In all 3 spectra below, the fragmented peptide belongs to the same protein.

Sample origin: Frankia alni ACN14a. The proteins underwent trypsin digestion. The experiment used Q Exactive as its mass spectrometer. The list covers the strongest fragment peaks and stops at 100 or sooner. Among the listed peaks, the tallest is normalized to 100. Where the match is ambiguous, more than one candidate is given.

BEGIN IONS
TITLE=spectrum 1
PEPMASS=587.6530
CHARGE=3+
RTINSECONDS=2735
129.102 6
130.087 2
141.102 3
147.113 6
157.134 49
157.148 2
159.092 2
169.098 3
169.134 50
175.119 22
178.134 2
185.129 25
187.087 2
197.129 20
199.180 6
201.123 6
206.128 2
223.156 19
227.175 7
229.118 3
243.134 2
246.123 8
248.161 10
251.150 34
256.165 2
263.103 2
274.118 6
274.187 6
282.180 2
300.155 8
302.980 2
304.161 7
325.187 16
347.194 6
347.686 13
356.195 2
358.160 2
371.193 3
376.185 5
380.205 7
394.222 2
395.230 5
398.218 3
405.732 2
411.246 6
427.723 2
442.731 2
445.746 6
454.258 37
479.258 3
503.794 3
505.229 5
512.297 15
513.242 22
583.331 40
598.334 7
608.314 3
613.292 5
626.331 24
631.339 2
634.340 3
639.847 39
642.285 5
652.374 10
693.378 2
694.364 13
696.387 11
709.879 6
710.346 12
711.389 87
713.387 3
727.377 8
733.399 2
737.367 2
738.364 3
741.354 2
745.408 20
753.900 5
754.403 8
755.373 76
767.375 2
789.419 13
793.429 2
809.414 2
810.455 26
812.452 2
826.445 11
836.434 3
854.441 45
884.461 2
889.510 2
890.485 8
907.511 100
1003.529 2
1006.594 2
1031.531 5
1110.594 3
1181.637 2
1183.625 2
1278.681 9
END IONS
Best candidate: HLFDLEVPVQATHVR (prob. 0.99)
Annotation: internal VP-CO at 169.134; y1 at 175.119; internal VP at 197.129; internal DL-CO at 201.123; y3++ at 206.128; a2 at 223.156; internal DL at 229.118; internal LE at 243.134; b2 at 251.150; internal FD at 263.103; y2 at 274.187; internal PVQ at 325.187; y6-H2O++ at 347.194; y6-NH3++ at 347.686; y6++ at 356.195; internal DLE at 358.160; internal LFD at 376.185; b3-H2O at 380.205; y3-NH3 at 394.222; b3 at 398.218; y7++ at 405.732; y3 at 411.246; b7++ at 427.723; y8-NH3++ at 445.746; y8++ at 454.258; y9++ at 503.794; internal FDLE at 505.229; y4 at 512.297; b4 at 513.242; y5 at 583.331; a5 at 598.334; b5-H2O at 608.314; b5 at 626.331; y6-H2O at 693.378; y6-NH3 at 694.364; y6 at 711.389; a6 at 727.377; b6-H2O at 737.367; b6 at 755.373; y7-NH3 at 793.429; y7 at 810.455; y14++ at 812.452; a7 at 826.445; b7-H2O at 836.434; b7 at 854.441; y8-NH3 at 890.485; y8 at 907.511
Likely also present: ALADLPAAERPYVFTK, charge 3, m/z 587.99; its peaks: y1 at 147.113; b2 at 185.129; y2 at 248.161; b3 at 256.165; b4 at 371.193; y3 at 395.230; y9 at 1110.594; y10 at 1181.637; y11 at 1278.681

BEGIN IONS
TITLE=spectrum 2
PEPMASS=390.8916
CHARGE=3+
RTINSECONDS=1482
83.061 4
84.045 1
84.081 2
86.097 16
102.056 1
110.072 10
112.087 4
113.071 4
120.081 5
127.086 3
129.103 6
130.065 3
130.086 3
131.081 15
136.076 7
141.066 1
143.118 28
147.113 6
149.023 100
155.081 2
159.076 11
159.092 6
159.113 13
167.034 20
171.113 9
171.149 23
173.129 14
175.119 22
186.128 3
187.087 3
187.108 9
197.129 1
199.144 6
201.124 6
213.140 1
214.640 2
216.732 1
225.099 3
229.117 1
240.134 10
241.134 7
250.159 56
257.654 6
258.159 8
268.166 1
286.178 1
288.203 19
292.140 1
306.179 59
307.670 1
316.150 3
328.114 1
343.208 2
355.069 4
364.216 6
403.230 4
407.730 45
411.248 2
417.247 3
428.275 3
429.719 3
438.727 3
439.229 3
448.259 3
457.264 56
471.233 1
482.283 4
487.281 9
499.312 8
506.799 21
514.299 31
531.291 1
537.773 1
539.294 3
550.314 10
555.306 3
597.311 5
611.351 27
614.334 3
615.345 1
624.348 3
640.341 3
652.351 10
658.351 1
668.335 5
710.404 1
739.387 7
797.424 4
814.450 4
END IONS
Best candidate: ASVVSLDAPRR (prob. 0.99)
Annotation: Imm-L/I at 86.097; Imm-R-NH3 at 112.087; a2 at 131.081; b2-H2O at 141.066; b2 at 159.076; y1 at 175.119; y3++ at 214.640; b3-H2O at 240.134; y4++ at 250.159; internal SVV at 286.178; y5++ at 307.670; internal SLD at 316.150; y6++ at 364.216; y7++ at 407.730; y3-NH3 at 411.248; y3 at 428.275; y8-H2O++ at 448.259; y8++ at 457.264; y4-NH3 at 482.283; y4 at 499.312; y9++ at 506.799; y10++ at 550.314; y5-NH3 at 597.311; y5 at 614.334; y7-NH3 at 797.424; y7 at 814.450
Likely also present: AVPPELR, charge 2, m/z 391.23; its peaks: b2 at 171.113; b3 at 268.166; y2 at 288.203; y3 at 417.247; y4 at 514.299; y5 at 611.351

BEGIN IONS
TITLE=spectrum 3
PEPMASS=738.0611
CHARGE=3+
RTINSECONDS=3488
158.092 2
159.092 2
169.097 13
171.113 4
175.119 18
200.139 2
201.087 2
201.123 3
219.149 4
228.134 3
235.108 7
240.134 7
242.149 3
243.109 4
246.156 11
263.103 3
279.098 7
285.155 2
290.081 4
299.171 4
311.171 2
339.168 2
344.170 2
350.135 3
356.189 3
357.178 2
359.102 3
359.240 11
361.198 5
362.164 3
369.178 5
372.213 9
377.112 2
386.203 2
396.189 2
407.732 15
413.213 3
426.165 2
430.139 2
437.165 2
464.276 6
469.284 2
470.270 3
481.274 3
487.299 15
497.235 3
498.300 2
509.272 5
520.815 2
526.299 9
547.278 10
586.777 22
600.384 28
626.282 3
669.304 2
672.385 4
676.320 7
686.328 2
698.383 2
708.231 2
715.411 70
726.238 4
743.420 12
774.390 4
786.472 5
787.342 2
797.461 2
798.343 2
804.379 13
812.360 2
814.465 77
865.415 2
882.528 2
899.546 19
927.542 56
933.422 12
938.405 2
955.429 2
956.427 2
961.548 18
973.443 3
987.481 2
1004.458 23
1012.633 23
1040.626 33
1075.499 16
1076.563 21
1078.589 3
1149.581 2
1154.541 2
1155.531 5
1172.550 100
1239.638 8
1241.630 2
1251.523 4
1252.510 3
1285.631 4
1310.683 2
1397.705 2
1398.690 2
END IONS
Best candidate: RPFGTLAALLPAAEQEWWR (prob. 0.99)
Annotation: y1-NH3 at 158.092; Imm-W at 159.092; internal PA at 169.097; y1 at 175.119; internal AE at 201.087; internal PAA at 240.134; y2-NH3 at 344.170; y2 at 361.198; internal PAAE at 369.178; b7++ at 372.213; b8++ at 407.732; b9++ at 464.276; internal PAAEQ at 497.235; b10++ at 520.815; y3 at 547.278; y9++ at 586.777; internal PAAEQE at 626.282; b6 at 672.385; y4 at 676.320; b7 at 743.420; y5 at 804.379; b8 at 814.465; a9 at 899.546; b9 at 927.542; y6 at 933.422; y7 at 1004.458; a10 at 1012.633; b10 at 1040.626; y8 at 1075.499; y9-H2O at 1154.541; y9-NH3 at 1155.531; y9 at 1172.550; y10 at 1285.631
Likely also present: GIQNLC(cam)ESAYDFVDLQIAR, charge 3, m/z 738.03; its peaks: b2 at 171.113; y2 at 246.156; b3 at 299.171; y3 at 359.240; b4 at 413.213; y4 at 487.299; b5 at 526.299; y5 at 600.384; b6 at 686.328; y6 at 715.411; y8 at 961.548; b9 at 973.443; y10 at 1239.638; b11 at 1251.523; y12 at 1397.705

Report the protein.
Probable allantoicase (alc, Q0RQQ6).

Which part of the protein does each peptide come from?
HLFDLEVPVQATHVR (314-328), RPFGTLAALLPAAEQEWWR (388-406), ASVVSLDAPRR (438-448).

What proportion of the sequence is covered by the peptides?
9% coverage, from 45 of 529 residues.